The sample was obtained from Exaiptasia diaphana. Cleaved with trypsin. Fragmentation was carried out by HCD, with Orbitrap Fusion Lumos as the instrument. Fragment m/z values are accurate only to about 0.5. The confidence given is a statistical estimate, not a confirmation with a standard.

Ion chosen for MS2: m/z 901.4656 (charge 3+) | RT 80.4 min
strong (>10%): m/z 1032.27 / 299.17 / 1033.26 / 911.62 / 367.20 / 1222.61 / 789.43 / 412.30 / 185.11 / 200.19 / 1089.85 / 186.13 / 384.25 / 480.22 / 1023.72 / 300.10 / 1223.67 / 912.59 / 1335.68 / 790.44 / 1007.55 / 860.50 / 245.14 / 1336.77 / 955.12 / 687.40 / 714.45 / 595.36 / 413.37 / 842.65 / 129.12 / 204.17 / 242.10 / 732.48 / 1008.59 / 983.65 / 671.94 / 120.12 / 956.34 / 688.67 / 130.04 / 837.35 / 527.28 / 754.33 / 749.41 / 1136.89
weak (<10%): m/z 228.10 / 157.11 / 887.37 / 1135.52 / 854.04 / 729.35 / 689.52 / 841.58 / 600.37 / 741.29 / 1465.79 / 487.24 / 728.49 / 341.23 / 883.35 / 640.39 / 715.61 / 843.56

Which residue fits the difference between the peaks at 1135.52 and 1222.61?
Gap: 87.09 | Match: serine (S) | Residue mass: 87.03

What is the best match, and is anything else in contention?
IANLLDPGSPFLELSQFAGHDLYGK, probability 99%

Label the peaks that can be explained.
y2 = 204.17, y3 = 367.20, y4 = 480.22, y5 = 595.36, y6 = 732.48, y7 = 789.43, y8 = 860.50, y9 = 1007.55, y10 = 1135.52, y11 = 1222.61, y12 = 1335.68, y16^2 = 911.62, y17^2 = 955.12, y18^2 = 983.65, y19^2 = 1032.27, y19^3 = 688.67, y20^2 = 1089.85, b2 = 185.11, b3 = 299.17, b4 = 412.30, b6 = 640.39, y1-18 = 129.12, a2 = 157.11, a4 = 384.25, F immonium = 120.12, y7 13C = 790.44, y11 13C = 1223.67, y12 13C = 1336.77

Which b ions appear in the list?
b2, b3, b4 and b6.

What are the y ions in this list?
y2, y3, y4, y5, y6, y7, y8, y9, y10, y11, y12, y16, y17, y18, y19 and y20.

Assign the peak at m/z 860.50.
The signal at m/z 860.50 is annotated y8: the last 8 residues (AGHDLYGK), charge 1+.